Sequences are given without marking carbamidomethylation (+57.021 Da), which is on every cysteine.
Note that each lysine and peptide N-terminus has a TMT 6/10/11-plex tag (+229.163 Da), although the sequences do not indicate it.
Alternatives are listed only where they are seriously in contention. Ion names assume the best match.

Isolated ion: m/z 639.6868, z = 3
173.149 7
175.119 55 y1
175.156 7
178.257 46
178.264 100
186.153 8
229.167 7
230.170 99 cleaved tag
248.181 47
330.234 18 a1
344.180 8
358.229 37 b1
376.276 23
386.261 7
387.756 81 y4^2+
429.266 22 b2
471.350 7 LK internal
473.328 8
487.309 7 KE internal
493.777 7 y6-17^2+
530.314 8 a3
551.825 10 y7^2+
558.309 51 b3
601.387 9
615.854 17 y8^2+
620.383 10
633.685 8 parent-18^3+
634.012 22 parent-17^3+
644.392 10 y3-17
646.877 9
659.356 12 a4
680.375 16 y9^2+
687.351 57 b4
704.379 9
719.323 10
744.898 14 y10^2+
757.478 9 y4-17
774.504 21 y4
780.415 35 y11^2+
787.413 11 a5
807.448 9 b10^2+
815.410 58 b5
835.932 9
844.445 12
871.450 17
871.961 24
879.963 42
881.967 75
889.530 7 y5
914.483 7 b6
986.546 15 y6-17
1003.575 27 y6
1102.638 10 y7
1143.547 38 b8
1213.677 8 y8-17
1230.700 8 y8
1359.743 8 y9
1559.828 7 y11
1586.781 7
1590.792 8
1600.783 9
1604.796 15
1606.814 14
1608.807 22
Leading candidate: QAEEQVNDLKER, secure
PTMs: only the fixed ones
Chemical formula: C75[13C]8H139N21[15N]2O28
Calculated monoisotopic mass: 1916.0369 Da
Precursor mass error: +0.9 ppm
Share of listed intensity explained: 60%

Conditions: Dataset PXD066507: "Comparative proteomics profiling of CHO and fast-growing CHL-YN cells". The sample derives from Cricetulus griseus. Recorded for this sample: tmt channels: CHO-K1-IgG cells, CHL-YN-IgG cells, lung tissue (triplicates); fraction: 23. Digestion enzyme: trypsin. The instrument in this experiment was Orbitrap Fusion Lumos; ions were fragmented by HCD.